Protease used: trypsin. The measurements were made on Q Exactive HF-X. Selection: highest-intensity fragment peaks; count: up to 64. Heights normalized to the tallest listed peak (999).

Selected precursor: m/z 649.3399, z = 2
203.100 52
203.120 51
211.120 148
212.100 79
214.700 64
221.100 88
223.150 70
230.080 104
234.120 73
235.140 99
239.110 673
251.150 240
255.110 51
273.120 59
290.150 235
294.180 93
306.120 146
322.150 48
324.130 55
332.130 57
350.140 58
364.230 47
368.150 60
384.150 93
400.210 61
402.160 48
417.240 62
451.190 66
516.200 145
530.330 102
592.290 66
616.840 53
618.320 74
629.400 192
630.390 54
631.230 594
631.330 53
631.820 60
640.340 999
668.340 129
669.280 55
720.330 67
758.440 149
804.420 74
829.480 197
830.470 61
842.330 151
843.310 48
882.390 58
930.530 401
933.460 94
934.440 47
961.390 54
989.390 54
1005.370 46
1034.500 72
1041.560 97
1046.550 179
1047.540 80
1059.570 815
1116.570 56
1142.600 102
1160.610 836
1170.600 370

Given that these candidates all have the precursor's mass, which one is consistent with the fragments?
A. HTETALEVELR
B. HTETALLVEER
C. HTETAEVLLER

Option C: HTETAEVLLER. b and y ion matches: 8 for A, 7 for B and 11 for C.

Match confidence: 99%
Peak identities:
640.340  precursor-H2O^2
1160.610  y10
1059.570  y9
239.110  b2
930.530  y8
829.480  y7
629.400  y5
758.440  y6
211.120  a2
1142.600  y10-H2O
530.330  y4
1041.560  y9-H2O
221.100  b2-H2O
451.190  b4-H2O
417.240  y3
368.150  b3
350.140  b3-H2O
669.280  b6